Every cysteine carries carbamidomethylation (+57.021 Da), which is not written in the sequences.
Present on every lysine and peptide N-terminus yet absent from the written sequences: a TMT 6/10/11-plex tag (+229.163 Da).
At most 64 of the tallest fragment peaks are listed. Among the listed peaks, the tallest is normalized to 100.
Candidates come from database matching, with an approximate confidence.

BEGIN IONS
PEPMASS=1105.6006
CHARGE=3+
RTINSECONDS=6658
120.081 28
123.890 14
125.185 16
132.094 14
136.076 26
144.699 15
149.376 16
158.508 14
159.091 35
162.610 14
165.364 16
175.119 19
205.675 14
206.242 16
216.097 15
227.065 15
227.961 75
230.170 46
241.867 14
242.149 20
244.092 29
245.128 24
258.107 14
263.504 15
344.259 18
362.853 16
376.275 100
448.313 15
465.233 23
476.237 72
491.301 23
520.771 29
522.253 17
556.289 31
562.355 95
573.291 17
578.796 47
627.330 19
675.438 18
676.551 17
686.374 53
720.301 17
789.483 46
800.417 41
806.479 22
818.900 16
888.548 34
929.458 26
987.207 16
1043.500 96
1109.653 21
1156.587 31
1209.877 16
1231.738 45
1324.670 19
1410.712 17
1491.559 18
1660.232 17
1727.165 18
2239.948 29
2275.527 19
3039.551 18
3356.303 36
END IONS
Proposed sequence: MDPLNENIVSLLQGSQDPFVVNIWK
Certainty: very high, 99%
Elemental formula: C145[13C]8H242N34[15N]2O43S
Error: +0.4 ppm
Bonds covered: 13 of 24
Neutral mass: 3313.780 Da
Cleavage: one end was not made by the enzyme
Identified fragments: 376.275 = y1; 1043.500 = b7; 562.355 = y2; 476.237 = b2; 686.374 = b4; 789.483 = y4; 230.170 = tag ion; 1231.738 = y8; 800.417 = b5; 159.091 = immonium W; 888.548 = y5; 1156.587 = b8; 244.092 = internal NE; 120.081 = immonium F; 929.458 = b6; 245.128 = internal PF; 242.149 = internal LQ; 1324.670 = b10-H2O; 675.438 = y3; 573.291 = b3; 216.097 = internal SQ

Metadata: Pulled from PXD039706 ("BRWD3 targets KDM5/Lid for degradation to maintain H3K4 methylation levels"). Source species: Drosophila melanogaster. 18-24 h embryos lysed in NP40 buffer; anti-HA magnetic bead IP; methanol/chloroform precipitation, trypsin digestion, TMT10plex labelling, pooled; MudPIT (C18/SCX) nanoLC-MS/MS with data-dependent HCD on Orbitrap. Sample conditions: material: embryos; time: 18-24 h after egg laying; extract: anti-HA immunoprecipitation; mixed conditions: BRWD3-HA IP and Oregon-R control IP, 3 replicates each. enzyme=trypsin. Fragmentation was carried out by HCD, with Orbitrap Fusion as the instrument.